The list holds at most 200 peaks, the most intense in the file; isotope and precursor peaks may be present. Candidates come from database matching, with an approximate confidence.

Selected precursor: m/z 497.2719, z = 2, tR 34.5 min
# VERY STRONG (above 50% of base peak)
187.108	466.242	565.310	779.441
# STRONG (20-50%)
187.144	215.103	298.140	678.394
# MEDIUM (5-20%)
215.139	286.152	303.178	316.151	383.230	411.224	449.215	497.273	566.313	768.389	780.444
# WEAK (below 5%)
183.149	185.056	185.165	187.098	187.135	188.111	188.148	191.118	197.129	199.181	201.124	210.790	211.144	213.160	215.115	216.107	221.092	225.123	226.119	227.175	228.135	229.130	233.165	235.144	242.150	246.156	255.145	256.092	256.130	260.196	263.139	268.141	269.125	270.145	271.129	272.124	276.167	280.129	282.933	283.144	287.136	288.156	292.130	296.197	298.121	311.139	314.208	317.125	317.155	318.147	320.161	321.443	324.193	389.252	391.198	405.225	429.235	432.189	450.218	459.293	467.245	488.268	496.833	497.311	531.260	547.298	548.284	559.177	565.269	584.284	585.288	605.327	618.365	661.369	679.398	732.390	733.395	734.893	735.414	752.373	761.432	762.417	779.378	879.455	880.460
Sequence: DVTIVYGAR
Confidence in the match: 99%
Alternatives: -
Chemical formula: C44H72N12O14; Calculated monoisotopic mass: 992.5291 Da; Mass error: +0.2 ppm; Explained intensity: 86%; Backbone bonds with an ion: 6 of 8; Source protein: Hydrogenase/sulfur reductase, gamma subunit (hydG-2, Q8KD07); Residues: 141-149; Observed mass: 992.529 Da
Peak identities: 185.17: internal IV-CO; 187.11: a2; 187.14: internal TI-CO; 188.11: a2 isotope; 188.15: internal TI-CO isotope; 197.13: internal TI-H2O; 201.12: internal VT; 213.16: internal IV; 215.10: b2; 215.14: internal TI; 216.11: b2 isotope; 221.09: internal YG; 229.13: y2-NH3; 235.14: internal VY-CO; 246.16: y2; 263.14: internal VY; 286.15: y3-NH3; 288.16: a3; 292.13: internal YGA; 296.20: internal VTI-H2O; 298.14: b3-H2O; 303.18: y3; 314.21: internal VTI; 316.15: b3; 317.16: b3 isotope; 320.16: internal VYG; 391.20: internal VYGA; 411.22: b4-H2O; 429.24: b4; 449.22: y4-NH3; 450.22: y4-NH3 isotope; 466.24: y4; 467.25: y4 isotope; 488.27: precursor-H2O^2; 497.27: precursor^2; 548.28: y5-NH3; 565.31: y5; 566.31: y5 isotope; 661.37: y6-NH3; 678.39: y6; 679.40: y6 isotope; 761.43: y7-H2O; 762.42: y7-NH3; 779.44: y7; 780.44: y7 isotope

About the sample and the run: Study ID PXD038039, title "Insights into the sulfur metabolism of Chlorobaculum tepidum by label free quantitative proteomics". This sample is of Chlorobaculum tepidum TLS origin. Lysis in S-TRAP buffer, TCEP/IAA, S-TRAP digestion, C18 desalting; nanoLC (C18, 45 min gradient for globules, 180 min for cells) on Orbitrap Fusion Lumos, DDA, HCD. Conditions of this sample: material: extracellular sulfur globules; time: 40 hours post incubation. Digestion of the proteins employed trypsin. Fragmentation technique: HCD.